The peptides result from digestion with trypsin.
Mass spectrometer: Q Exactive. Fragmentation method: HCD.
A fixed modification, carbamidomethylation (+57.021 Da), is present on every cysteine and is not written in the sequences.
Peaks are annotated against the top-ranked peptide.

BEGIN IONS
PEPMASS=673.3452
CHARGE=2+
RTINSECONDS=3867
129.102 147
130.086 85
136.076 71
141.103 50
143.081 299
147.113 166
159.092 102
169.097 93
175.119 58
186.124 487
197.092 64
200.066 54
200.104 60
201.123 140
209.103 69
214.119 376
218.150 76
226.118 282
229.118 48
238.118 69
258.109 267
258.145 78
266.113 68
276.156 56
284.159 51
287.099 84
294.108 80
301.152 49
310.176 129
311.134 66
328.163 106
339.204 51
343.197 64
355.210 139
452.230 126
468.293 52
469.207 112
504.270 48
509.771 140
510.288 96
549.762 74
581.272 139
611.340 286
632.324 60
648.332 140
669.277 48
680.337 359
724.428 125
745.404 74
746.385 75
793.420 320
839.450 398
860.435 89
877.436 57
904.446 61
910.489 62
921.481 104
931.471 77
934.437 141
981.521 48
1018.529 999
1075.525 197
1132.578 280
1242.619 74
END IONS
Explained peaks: y1 +R (175.119); y3 +NY (452.230); y4 +E (581.272); y5 +V (680.337); y6 +I (793.420); y7 +Q (921.481); y8 +P (1018.529); y8^2 (509.771); y9 +N (1132.578); b2 +NV (214.119); b3 +N (328.163); y7-NH3 (904.446); b2-NH3 (197.092); b3-NH3 (311.134); b8-NH3 (877.436); a2 (186.124); internal VE-CO (201.123); internal PQ (226.118); internal VE (229.118); internal PQI (339.204); imm(Y) (136.076)
Suggested sequence: NVNPQIVENYR
ID confidence: very high, 99%
Modifications: none | Chemical formula: C58H92N18O19 | Monoisotopic mass: 1344.6786 Da | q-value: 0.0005 | Measured neutral mass: 1344.676 Da | Order not shown by the fragments: N1-V2, N9-Y10
Looks chimeric with: GDVGSADIQDLEK [z=2] - y1 (147.113); y2 (276.156); y4 (504.270); y5 (632.324); y7 (860.435); y8 (931.471); y10 (1075.525)